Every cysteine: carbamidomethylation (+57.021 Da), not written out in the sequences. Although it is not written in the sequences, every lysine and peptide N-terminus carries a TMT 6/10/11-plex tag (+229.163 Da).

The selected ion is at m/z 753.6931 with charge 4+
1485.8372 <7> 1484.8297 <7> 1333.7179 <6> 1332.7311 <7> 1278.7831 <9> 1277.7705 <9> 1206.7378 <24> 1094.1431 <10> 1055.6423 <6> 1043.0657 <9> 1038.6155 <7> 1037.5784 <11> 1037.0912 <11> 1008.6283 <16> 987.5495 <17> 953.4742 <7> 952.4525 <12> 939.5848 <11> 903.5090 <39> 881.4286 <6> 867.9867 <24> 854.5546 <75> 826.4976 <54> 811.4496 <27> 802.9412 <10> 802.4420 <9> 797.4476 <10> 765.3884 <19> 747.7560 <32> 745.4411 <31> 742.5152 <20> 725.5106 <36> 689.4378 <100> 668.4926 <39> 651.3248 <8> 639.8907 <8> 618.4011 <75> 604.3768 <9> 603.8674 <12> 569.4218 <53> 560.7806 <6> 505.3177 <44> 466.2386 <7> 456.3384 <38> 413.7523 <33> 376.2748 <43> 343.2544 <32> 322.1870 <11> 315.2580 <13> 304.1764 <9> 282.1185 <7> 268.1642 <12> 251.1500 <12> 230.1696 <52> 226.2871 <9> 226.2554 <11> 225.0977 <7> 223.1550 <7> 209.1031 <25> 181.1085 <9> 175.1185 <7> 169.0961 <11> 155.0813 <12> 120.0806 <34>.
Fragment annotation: 376.2748 [y1], 505.3177 [y2], 618.4011 [y3], 689.4378 [y4], 826.4976 [y5], 413.7523 [y5++], 939.5848 [y6], 1206.7378 [y9], 603.8674 [y9++], 1277.7705 [y10], 343.2544 [b1], 456.3384 [b2], 569.4218 [b3], 668.4926 [b4], 725.5106 [b5], 854.5546 [b6], 1008.6283 [b8], 1484.8297 [b13], 811.4496 [b14++], 867.9867 [b15++], 903.5090 [b16++], 987.5495 [b18++], 1037.0912 [b19++], 802.4420 [b14-H2O++], 802.9412 [b14-NH3++], 315.2580 [a1], 155.0813 [int(PG)], 169.0961 [int(AP)], 181.1085 [int(HA-CO)], 209.1031 [int(HA)], 223.1550 [int(HL-CO)], 225.0977 [int(SH)], 251.1500 [int(HL)], 268.1642 [int(PAV)], 282.1185 [int(GSH)], 322.1870 [int(HLA)], 120.0806 [imm. F], 230.1696 [cleaved tag], 1278.7831 [y10 isotope], 1485.8372 [b13 isotope]
Likeliest peptide: ILIVGEPGFGQGSHLAPAVIHALEK
Chance of being right: 99%
Modifications: only the fixed ones
Molecular formula: C134[13C]8H229N33[15N]2O36
Monoisotopic mass: 3010.7374 Da
Explained intensity: 80%
Bonds covered: 18 of 24
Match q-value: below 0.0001
Organism: Homo sapiens
Stretches of unproven order: P7-G8, F9-S13, P17-A18

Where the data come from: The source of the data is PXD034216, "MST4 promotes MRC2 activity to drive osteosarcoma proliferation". Sample: Homo sapiens. Recorded for this sample: strain: SaOS-2; material: osteosarcoma cells; tmt mix: MST4 overexpression and empty vector control, three replicates each. Protease used: trypsin. MS instrument: Orbitrap Fusion | fragmentation: HCD.